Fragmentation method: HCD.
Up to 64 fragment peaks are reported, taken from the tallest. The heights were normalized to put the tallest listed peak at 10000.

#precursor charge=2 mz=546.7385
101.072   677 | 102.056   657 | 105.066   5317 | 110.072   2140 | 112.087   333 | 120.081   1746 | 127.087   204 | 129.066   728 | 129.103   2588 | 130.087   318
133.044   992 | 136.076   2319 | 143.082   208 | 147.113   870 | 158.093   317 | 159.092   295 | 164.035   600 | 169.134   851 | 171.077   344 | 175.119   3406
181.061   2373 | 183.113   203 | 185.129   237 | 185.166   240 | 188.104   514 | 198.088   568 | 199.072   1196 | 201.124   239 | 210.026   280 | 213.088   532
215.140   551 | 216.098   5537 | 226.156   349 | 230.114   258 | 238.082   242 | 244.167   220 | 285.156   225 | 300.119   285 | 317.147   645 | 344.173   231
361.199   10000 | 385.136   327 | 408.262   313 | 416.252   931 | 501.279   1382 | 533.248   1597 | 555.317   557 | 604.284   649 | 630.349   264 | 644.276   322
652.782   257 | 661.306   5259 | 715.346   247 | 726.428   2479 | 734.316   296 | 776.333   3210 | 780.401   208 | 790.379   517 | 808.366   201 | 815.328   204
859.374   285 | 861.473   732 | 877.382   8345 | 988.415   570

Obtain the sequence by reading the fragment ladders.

Precursor m/z = 546.7385, charge = 2+, neutral mass = 1091.462 Da.

The y ions, taken from the C-terminus, build up from water plus a proton (19.018):
y1 175.119: +156.101 = R
y2 361.199: +186.080 = W
y4 533.248: +172.049 = a gap, perhaps D + G
y5 604.284: +71.036 = A
y6 661.306: +57.022 = G
y7 776.333: +115.027 = D
y8 877.382: +101.049 = T
From the last y ion to the whole peptide (MH+): 215.09 = a gap, perhaps N + T, or Q + S

b ions read from the N-terminal end; the starting point is a proton (1.007):
b2 216.098: +215.091 = a gap, perhaps N + T, or Q + S
b3 317.147: +101.049 = T

Combined: [215.091 Da]TDGA[172.049 Da]WR. These steps give only the mass of each gap.

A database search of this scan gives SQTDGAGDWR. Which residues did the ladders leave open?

SQ accounts for the 215.091 gap (calc. 215.091).
GD accounts for the 172.049 gap (calc. 172.048).
Peptide mass: 1091.463 Da (calculated).

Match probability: 99%
Ion assignments:
  101.072 immonium Q
  112.087 immonium R-NH3
  129.066 internal GA
  158.093 y1-NH3
  159.092 immonium W
  175.119 y1
  188.104 a2
  198.088 b2-H2O
  199.072 b2-NH3
  216.098 b2
  230.114 internal QT
  300.119 b3-NH3
  317.147 b3
  344.173 y2-NH3
  361.199 y2
  533.248 y4
  604.284 y5
  644.276 y6-NH3
  661.306 y6
  776.333 y7
  859.374 y8-H2O
  877.382 y8
  988.415 y9-NH3